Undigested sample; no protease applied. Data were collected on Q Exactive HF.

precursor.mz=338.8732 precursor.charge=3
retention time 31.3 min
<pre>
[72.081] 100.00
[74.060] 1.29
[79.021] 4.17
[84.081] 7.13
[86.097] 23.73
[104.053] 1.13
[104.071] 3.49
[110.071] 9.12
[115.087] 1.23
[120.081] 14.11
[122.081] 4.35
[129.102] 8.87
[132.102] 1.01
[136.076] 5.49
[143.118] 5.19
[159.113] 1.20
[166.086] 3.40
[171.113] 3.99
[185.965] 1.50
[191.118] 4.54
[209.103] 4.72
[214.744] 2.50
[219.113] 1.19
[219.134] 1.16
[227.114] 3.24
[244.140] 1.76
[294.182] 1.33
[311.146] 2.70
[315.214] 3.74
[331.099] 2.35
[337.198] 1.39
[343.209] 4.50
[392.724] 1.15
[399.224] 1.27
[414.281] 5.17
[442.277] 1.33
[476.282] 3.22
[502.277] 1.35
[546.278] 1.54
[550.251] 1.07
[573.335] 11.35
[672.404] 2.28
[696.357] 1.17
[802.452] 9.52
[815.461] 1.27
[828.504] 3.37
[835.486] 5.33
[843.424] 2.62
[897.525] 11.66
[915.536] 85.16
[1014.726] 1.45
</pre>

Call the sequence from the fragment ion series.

Precursor neutral mass is 1013.598 Da (m/z 338.8732, charge state 3+).

Starting from water plus a proton (19.018), the y series reads from the C-terminus:
y1 132.102: +113.084 = L/I
y2 219.134: +87.032 = S
y4 476.282: +257.148 = a gap consistent with E + K, or R + T
y5 573.335: +97.053 = P
y6 672.404: +99.069 = V
y7 828.504: +156.100 = R
y8 915.536: +87.032 = S
Beyond the last y ion, up to the whole peptide (MH+): 99.07 = V

b ladder (N-terminus first), start = proton (1.007):
b? 343.209: +342.202 = residues left unassigned
b? 442.277: +99.068 = V

That gives VSRVP<257.148>SL; these steps do not settle the rest. Each L may be isoleucine.

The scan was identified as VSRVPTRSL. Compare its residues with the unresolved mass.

- TR: calculated 257.149, observed 257.148
Calculated mass 1013.598 Da; observed 1013.598 Da.

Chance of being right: 0.99
Fragment ions: 132.102 y(1), 219.134 y(2), 476.282 y(4), 573.335 y(5), 672.404 y(6), 828.504 y(7), 915.536 y(8), 343.209 b(3), 442.277 b(4), 897.525 y(8)-H2O, 159.113 a(2), 315.214 a(3), 414.281 a(4), 244.140 internal SR, 72.081 imm. V, 74.060 imm. T, 86.097 imm. L/I